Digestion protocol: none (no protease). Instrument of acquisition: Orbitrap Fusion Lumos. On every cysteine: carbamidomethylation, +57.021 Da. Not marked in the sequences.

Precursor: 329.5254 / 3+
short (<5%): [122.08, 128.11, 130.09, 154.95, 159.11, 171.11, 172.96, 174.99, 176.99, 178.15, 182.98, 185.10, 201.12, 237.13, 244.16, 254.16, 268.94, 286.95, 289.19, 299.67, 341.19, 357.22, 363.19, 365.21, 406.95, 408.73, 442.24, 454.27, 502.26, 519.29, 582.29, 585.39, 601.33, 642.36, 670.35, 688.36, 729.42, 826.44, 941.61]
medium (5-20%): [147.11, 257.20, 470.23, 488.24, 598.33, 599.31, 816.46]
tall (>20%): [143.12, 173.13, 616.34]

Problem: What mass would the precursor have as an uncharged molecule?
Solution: It comes to 985.554 Da, via (m/z − 1.00728) × 3.

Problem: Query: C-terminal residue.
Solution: K, that is, lysine.

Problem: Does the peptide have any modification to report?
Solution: No, nothing to report.

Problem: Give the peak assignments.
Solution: 147.11 (y1+ +K); 363.19 (y3+ +SE); 519.29 (y4+ +R); 616.34 (y5+ +P); 729.42 (y6+ +L); 365.21 (y6++); 816.46 (y7+ +S); 408.73 (y7++); 171.11 (b2+ +AV); 130.09 (y1-NH3+); 502.26 (y4-NH3+); 598.33 (y5-H2O+); 599.31 (y5-NH3+); 299.67 (y5-H2O++); 143.12 (a2+); 173.13 (int(SL-CO)); 201.12 (int(SL)); 254.16 (int(PR)); 341.19 (int(PRS)); 454.27 (int(SLPR)); 470.23 (int(PRSE))

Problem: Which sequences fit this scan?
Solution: AVSLPRSEK (0.99)

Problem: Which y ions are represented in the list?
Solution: y1, y3, y4, y5, y6 and y7.

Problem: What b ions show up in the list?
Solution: b2.